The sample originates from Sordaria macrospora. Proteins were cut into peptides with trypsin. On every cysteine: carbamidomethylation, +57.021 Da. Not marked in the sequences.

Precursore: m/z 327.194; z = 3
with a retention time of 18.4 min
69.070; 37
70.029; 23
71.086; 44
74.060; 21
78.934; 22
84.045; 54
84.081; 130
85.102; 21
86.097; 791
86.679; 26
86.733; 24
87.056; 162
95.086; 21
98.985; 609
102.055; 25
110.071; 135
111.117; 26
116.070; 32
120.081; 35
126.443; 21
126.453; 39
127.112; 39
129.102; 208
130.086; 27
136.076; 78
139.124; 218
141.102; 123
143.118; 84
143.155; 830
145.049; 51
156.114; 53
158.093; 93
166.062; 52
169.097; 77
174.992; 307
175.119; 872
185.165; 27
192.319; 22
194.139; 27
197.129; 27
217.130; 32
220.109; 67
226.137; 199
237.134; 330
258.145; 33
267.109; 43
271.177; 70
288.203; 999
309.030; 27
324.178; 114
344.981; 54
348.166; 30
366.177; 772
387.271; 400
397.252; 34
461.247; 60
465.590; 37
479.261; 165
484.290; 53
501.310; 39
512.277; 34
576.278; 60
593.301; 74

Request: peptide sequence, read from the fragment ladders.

The neutral mass calculated from the precursor m/z 327.194 and charge 3+ is 978.560 Da.

The y series is read from the C-terminus and starts from water plus a proton (19.018):
y1 175.119: +156.101 = R
y2 288.203: +113.084 = L/I
y3 387.271: +99.068 = V
y4 501.310: +114.039 = N
Last y -> MH+ (whole peptide): 478.26 = a gap, left open

b series (read from the N-terminus; start 1.007, a proton):
b2 237.134: +236.127 = possibly H + V (order not shown)
b3 366.177: +129.043 = E
b4 479.261: +113.084 = L/I
b5 593.301: +114.040 = N
End of the b ladder to MH+ - H2O: 368.26 = a gap, left open

These steps get as far as <gap 236.127>ELNVLR, leaving the gaps open. Mass does not tell L from I, so L stands for either.

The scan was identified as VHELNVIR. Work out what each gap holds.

VH accounts for the 236.127 gap (calc. 236.127).
Total: 978.561 Da calculated, 978.560 Da from the precursor.

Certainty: high, 99%
Matched peaks:
mz,ion
84.045,imm(E-18)
86.097,imm(L/I)
87.056,imm(N)
102.055,imm(E)
110.071,imm(H)
158.093,y1-17
175.119,y1
194.139,y3(2+)
237.134,b2
267.109,internal HE
271.177,y2-17
288.203,y2
348.166,b3-18
366.177,b3
387.271,y3
461.247,b4-18
479.261,b4
484.290,y4-17
501.310,y4
576.278,b5-17
593.301,b5